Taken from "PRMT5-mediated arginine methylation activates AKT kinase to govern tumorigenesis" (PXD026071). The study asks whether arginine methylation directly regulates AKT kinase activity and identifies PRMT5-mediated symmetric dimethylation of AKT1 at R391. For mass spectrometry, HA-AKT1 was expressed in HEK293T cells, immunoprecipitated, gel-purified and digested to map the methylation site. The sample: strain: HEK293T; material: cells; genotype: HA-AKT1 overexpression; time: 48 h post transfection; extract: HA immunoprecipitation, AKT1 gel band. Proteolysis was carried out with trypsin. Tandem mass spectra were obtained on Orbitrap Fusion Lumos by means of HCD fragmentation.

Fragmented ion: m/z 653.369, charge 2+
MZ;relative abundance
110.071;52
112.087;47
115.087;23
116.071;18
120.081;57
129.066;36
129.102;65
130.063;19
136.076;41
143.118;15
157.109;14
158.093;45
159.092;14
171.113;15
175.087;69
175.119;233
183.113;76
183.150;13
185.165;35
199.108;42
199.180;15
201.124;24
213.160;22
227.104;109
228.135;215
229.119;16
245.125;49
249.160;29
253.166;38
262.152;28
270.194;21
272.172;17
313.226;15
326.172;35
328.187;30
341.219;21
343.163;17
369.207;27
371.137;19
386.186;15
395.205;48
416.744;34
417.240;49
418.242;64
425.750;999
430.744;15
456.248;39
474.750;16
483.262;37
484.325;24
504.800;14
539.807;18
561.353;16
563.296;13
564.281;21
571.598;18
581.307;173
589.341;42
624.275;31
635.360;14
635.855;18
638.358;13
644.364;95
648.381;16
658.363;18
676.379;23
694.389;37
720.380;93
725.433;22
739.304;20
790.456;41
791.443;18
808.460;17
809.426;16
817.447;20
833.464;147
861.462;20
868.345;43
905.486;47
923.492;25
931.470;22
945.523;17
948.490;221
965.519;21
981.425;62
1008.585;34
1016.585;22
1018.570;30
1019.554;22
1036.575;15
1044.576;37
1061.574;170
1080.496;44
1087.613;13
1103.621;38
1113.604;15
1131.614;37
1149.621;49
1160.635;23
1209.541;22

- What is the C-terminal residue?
  The residue is arginine (R).

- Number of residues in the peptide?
  Length: 12 residues.

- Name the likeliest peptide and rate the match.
  GAVLDIRYGVSR (prob. 0.99)

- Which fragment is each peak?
  112.087 is imm R-NH3; 129.066 is b2; 136.076 is imm Y; 143.118 is int AV-CO; 157.109 is y1-H2O; 158.093 is y1-NH3; 171.113 is int AV; 175.119 is y1; 185.165 is int VL-CO; 201.124 is int LD-CO; 213.160 is int VL; 228.135 is b3; 229.119 is int LD; 245.125 is y2-NH3; 262.152 is y2; 270.194 is int IR; 313.226 is a4; 328.187 is int VLD; 341.219 is b4; 369.207 is y6^2; 416.744 is y7-H2O^2; 417.240 is y7-NH3^2; 418.242 is y4; 425.750 is y7^2; 456.248 is b5; 474.750 is y8-NH3^2; 483.262 is y8^2; 539.807 is y9^2; 563.296 is y5-H2O; 564.281 is y5-NH3; 581.307 is y5; 589.341 is y10^2; 644.364 is prec-H2O^2; 720.380 is y6-NH3; 725.433 is b7; 833.464 is y7-NH3; 945.523 is b9; 948.490 is y8-NH3; 965.519 is y8; 1016.585 is a10; 1044.576 is b10; 1061.574 is y9-NH3; 1103.621 is a11; 1113.604 is b11-H2O; 1131.614 is b11; 1160.635 is y10-NH3

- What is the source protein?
  Glutathione S-transferase class-mu 26 kDa isozyme (P08515, Schistosoma japonicum), residues 97 to 108.

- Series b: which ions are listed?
  b2, b3, b4, b5, b7, b9, b10 and b11.

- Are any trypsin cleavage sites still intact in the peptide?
  n = 1; after R7.